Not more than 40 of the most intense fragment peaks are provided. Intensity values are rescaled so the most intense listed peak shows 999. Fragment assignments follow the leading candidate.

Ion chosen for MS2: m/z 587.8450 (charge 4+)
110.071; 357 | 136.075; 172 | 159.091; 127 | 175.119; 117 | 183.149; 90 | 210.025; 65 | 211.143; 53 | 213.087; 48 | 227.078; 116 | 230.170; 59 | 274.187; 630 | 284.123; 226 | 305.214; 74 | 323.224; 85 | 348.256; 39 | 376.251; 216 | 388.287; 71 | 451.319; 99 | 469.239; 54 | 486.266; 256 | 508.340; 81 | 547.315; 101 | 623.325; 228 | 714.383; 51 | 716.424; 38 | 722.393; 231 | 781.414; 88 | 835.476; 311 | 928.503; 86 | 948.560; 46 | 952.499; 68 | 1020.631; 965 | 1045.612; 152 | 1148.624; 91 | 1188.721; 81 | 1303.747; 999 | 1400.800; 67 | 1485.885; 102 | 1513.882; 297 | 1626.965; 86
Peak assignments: 175.119 y1 +R | 274.187 y2 +V | 486.266 y4 +PD | 623.325 y5 +H | 722.393 y6 +V | 835.476 y7 +I | 948.560 y8 +I | 1045.612 y9 +P | 376.251 b1 +(+304.21)-A | 1020.631 b4 +PDK(+304.21) | 1188.721 b6 +PA | 1303.747 b7 +D | 1400.800 b8 +P | 1513.882 b9 +I | 1626.965 b10 +I | 469.239 y4-NH3 | 348.256 a1 | 1485.885 a9 | 183.149 int PI-CO | 211.143 int PI | 213.087 int PD | 284.123 int PAD | 716.424 int DK(+304.21)PA | 928.503 int PDK(+304.21)PAD | 110.071 immonium H | 305.214 intact tag
Top candidate: (+304.21)-APDK(+304.21)PADPIIVHPDVR (prob. 0.99)
Mods: a TMTpro tag on the N-terminus and a TMTpro tag on K4; Calculated mass: 2347.3509 Da; Error: -0.0 ppm; Matched intensity: 82%; Backbone bonds with an ion: 11 of 15; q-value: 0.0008; Precursor neutral mass: 2347.351 Da; Stretches of unproven order: P2-K4, P5-A6, P13-D14

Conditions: Digestion enzyme: trypsin. What were the spectra measured on? Orbitrap Exploris 480. The software merged each recognised isotope cluster into one peak at charge 1.